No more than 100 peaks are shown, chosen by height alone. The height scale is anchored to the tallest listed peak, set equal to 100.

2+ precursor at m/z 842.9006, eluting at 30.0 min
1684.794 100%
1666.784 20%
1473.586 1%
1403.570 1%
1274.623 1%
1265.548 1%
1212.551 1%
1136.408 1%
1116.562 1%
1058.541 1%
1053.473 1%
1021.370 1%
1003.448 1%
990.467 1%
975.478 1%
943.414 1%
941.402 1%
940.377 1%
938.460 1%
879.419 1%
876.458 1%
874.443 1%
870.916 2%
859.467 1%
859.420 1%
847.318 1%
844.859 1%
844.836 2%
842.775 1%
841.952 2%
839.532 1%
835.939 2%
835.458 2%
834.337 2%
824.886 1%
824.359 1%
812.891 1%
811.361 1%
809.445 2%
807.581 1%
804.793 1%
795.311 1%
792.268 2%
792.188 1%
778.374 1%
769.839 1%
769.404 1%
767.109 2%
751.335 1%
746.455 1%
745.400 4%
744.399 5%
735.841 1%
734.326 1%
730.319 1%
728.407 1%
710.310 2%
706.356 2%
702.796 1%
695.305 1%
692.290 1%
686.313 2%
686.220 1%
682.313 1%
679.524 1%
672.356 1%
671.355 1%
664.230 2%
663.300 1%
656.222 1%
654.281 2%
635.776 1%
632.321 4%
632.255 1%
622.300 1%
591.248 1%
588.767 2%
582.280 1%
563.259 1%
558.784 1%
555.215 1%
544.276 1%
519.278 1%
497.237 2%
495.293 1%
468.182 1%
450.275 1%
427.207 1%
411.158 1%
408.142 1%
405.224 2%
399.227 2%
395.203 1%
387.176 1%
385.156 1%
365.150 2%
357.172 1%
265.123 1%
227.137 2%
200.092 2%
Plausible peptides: {"EGSHGLETEINGGWAK": 0.90}
Modifications: none
Molecular formula: C72H109N21O26
Theoretical neutral mass: 1683.7853 Da
Matched intensity: 49%
Bond coverage: 9 of 15
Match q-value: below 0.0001
Order not fixed by the main ion series: G2-S3, L6-E7, E9-I10, N11-W14
Peak assignments: 411.158 [b4], 468.182 [b5], 563.259 [b6-H2O], 632.321 [y6], 682.313 [a7], 692.290 [b7-H2O], 706.356 [y13^2], 710.310 [b7], 734.326 [b14^2], 769.839 [b15^2], 778.374 [y15^2], 811.361 [b8], 874.443 [y8], 975.478 [y9], 1053.473 [b10], 1274.623 [y12], 1684.794 [precursor]

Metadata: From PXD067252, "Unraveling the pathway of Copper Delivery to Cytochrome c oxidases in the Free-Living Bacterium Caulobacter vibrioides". Sample organism: Caulobacter vibrioides NA1000. Experimental condition: strain: NA1000; material: whole cells. The protease here was trypsin. Instrument of acquisition: timsTOF Pro.